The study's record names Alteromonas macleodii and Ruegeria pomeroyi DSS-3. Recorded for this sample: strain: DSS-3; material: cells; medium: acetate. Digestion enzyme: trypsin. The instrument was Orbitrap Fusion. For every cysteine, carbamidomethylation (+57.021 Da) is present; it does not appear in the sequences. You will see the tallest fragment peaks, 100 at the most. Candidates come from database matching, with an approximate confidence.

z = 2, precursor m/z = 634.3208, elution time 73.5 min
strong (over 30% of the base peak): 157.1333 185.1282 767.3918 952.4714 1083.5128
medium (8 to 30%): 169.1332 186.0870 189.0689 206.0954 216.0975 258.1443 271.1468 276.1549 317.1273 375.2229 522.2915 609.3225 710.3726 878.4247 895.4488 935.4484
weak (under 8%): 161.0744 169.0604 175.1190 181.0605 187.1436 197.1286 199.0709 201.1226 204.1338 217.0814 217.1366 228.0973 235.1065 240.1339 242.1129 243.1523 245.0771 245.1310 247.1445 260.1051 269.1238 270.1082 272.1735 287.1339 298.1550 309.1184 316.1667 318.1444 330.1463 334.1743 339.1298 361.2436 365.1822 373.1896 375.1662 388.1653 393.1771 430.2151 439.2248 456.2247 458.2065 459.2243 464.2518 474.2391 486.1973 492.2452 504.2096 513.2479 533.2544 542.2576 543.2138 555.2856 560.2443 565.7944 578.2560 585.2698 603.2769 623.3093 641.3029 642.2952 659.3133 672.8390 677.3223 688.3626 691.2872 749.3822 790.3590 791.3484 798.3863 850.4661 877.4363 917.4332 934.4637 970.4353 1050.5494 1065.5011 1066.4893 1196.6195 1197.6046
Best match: ALMGQGTSFVEK
P(correct): 99%
Not ruled out: n/a
Explained intensity: 72%; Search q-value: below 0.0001; Source protein: Acetyl-coenzyme A synthetase (acs, Q5LSF5)
Identified fragments: a2 = 157.13, y9 = 952.47, b2 = 185.13, y7 = 767.39, y10 = 1083.51, y2 = 276.15, y2-H2O = 258.14, y3 = 375.22, y5 = 609.32, y4 = 522.29, y8-NH3 = 878.42, int MGQ = 317.13, y9-NH3 = 935.45, int MG = 189.07, int GQ = 186.09, y6 = 710.37, y8 = 895.45, y8-H2O++ = 439.22, int LM-CO = 217.14, b3 = 316.17, y9-H2O = 934.46, b4 = 373.19, y7-H2O = 749.38, y10-NH3 = 1066.49, int GTSF = 393.18, b7 = 659.31, y8-H2O = 877.44, y10-H2O = 1065.50, int SF = 235.11, int LM = 245.13, int QGT = 287.13, y10-H2O++ = 533.25, y10++ = 542.26, int SFV = 334.17, b7-H2O = 641.30, int MG-CO = 161.07, b3-H2O = 298.16, int FV = 247.14, int QGT-H2O = 269.12, b7-NH3 = 642.30